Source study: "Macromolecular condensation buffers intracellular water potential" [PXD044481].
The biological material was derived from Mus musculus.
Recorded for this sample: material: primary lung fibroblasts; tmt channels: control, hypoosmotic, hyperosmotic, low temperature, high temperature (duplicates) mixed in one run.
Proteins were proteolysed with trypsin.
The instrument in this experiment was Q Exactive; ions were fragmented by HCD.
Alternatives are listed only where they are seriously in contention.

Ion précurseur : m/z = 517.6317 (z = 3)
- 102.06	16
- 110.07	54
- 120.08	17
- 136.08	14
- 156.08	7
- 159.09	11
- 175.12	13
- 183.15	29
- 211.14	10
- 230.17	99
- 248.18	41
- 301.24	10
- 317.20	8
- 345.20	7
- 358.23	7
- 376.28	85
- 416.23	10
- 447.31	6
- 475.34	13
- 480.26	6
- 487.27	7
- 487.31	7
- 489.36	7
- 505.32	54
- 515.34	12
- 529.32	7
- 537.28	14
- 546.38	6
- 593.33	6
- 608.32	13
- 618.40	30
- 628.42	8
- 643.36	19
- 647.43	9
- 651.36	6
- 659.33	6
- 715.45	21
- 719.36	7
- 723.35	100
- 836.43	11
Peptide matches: {"[+229.1629]-SYGADLPLEK[+229.1629]": "confident, 99%"}
Chemical formula: C65[13C]8H117N13[15N]2O21
Calculated monoisotopic mass: 1549.8758 Da
Precursor error: -1.6 ppm
Intensity explained: 64%
Backbone bonds with an ion: 9 of 9
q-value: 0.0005
Species: Mus musculus
Order taken from the database: none
Ion assignments:
723.35	b5
230.17	cleaved tag
376.28	y1
505.32	y2
618.40	y3
183.15	internal LP-CO
715.45	y4
102.06	imm E
136.08	imm Y
537.28	b3
608.32	b4
836.43	b6
211.14	internal LP
317.20	b1
358.23	y4^2+
487.31	y2-H2O
480.26	b2